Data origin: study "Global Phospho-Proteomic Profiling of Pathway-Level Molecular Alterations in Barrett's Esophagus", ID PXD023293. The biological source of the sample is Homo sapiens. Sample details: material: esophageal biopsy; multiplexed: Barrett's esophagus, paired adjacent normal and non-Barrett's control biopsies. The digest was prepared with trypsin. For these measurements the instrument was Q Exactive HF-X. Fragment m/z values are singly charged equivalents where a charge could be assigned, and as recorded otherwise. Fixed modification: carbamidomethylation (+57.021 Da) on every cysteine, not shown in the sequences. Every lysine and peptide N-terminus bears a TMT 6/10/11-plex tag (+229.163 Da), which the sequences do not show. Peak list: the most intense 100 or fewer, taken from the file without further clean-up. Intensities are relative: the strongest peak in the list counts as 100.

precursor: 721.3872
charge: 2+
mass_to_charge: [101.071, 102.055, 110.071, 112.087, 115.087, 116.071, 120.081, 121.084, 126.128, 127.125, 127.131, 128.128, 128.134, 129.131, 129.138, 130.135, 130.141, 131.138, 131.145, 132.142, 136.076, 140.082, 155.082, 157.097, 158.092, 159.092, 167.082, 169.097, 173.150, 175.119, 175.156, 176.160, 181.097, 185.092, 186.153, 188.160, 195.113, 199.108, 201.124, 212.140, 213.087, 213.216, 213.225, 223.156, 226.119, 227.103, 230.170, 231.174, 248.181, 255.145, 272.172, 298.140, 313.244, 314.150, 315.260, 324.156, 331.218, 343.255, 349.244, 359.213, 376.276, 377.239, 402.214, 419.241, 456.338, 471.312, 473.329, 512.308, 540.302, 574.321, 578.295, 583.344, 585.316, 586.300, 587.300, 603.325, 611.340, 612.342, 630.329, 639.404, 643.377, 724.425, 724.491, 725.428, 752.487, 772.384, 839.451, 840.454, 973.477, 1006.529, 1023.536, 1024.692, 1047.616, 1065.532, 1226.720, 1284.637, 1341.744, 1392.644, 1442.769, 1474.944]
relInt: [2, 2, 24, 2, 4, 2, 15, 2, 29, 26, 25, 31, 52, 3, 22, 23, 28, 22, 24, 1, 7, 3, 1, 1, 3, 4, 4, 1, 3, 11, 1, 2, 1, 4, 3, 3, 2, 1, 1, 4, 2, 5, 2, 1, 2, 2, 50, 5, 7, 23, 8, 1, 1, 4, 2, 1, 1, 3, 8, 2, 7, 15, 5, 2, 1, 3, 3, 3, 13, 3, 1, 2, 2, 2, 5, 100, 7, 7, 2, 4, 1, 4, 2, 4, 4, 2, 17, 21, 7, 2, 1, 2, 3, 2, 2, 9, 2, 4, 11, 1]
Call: FYALDPSFPR
Certainty: 0.99
Other possibilities: none
Modified residues: only the fixed ones | Taxon: Homo sapiens | Measured neutral mass: 1440.760 Da
Identified fragments:
- 175.119: y1
- 272.172: y2
- 419.241: y3
- 603.325: y5
- 1065.532: y9
- 377.239: b1
- 540.302: b2
- 611.340: b3
- 724.425: b4
- 839.451: b5
- 1023.536: b7
- 158.092: y1-NH3
- 255.145: y2-NH3
- 402.214: y3-NH3
- 585.316: y5-H2O
- 586.300: y5-NH3
- 349.244: a1
- 512.308: a2
- 583.344: a3
- 157.097: int(PS-CO)
- 167.082: int(PS-H2O)
- 185.092: int(PS)
- 213.087: int(DP)
- 112.087: imm R-NH3
- 120.081: imm F
- 136.076: imm Y
- 230.170: tag ion
- 126.128: tag reporter
- 127.125: tag reporter
- 127.131: tag reporter
- 128.128: tag reporter
- 128.134: tag reporter
- 129.131: tag reporter
- 129.138: tag reporter
- 130.135: tag reporter
- 130.141: tag reporter
- 131.138: tag reporter
- 131.145: tag reporter
- 121.084: imm F M+1
- 132.142: tag reporter M+1
- 231.174: tag ion M+1